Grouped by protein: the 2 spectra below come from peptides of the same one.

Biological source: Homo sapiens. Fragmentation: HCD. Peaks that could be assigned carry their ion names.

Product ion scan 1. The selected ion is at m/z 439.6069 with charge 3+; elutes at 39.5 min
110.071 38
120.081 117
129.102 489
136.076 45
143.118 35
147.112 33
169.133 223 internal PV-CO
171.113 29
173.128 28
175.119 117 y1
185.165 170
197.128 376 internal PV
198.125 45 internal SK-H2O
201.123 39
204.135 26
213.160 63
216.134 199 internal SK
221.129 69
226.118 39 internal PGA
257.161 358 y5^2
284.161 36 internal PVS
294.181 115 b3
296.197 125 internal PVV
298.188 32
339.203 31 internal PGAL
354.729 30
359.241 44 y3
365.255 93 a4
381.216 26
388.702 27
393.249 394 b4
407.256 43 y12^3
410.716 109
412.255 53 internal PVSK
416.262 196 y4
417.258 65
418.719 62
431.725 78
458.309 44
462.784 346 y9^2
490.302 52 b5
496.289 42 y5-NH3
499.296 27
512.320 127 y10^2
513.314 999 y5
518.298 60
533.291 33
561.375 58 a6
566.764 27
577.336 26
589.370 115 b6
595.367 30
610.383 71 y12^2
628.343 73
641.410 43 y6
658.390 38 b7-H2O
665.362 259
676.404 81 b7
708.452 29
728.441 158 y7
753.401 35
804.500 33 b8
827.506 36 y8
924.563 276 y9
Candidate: PPVVPVSKPGALR
Probability correct: 0.98
Other possibilities: none

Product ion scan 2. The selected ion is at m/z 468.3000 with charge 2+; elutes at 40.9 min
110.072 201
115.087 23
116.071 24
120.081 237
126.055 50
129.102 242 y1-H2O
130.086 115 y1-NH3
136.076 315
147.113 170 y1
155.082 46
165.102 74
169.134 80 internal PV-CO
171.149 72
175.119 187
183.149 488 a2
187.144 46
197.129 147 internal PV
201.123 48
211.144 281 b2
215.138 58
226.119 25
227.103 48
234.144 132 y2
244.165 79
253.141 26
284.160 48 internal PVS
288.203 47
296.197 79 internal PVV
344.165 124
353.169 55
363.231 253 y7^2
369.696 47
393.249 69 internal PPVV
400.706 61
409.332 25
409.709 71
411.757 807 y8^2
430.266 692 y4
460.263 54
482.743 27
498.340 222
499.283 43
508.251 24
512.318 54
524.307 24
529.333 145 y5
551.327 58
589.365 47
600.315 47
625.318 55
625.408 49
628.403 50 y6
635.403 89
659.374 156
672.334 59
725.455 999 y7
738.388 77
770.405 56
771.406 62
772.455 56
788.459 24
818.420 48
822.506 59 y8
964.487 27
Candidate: LPPVVPVSK
Probability correct: 0.99
Other possibilities: none

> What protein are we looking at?
Telethonin (TCAP, O15273).

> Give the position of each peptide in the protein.
LPPVVPVSK (140-148), PPVVPVSKPGALR (141-153).

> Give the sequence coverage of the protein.
The covered part amounts to 14 of 167 residues (8%).